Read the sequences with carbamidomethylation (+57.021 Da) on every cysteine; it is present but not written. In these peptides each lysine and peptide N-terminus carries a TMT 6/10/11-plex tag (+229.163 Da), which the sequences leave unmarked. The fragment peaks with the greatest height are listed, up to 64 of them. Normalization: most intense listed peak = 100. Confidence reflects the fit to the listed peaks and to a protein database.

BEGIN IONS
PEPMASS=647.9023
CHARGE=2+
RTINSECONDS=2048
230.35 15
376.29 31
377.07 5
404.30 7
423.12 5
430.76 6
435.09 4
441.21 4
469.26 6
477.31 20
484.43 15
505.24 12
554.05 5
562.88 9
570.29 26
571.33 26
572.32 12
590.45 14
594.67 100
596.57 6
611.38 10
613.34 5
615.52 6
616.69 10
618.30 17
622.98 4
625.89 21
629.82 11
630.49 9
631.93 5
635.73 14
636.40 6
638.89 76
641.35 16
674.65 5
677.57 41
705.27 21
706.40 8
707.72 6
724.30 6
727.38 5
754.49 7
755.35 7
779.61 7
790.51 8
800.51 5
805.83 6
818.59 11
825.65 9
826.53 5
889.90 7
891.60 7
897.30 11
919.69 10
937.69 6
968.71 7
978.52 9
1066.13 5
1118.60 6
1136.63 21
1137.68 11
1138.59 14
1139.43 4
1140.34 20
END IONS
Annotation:
y3 +LTK: 590.45
y4 +S: 677.57
y5 +L: 790.51
y7 +ST: 978.52
b2 +SS: 404.30
b3 +T: 505.24
b4 +L: 618.30
b5 +S: 705.27
b6 +L: 818.59
b7 +T: 919.69
b6-18: 800.51
y1 or a2: 376.29
y2 or a3: 477.31
parent-18^2: 638.89
b5 iso1: 706.40
Top candidate: SSTLSLTK, 0.99
Precursor error: -0.7 ppm | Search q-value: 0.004 | Precursor neutral mass: 1293.790 Da | Residues the ladder does not order: none

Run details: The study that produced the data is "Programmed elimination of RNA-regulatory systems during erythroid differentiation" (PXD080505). Species listed for the study: Homo sapiens and Mus musculus. Peptides were generated by digestion with trypsin. MS/MS fragmentation: CID. Fragments were measured at unit resolution, so match them within 0.5 m/z.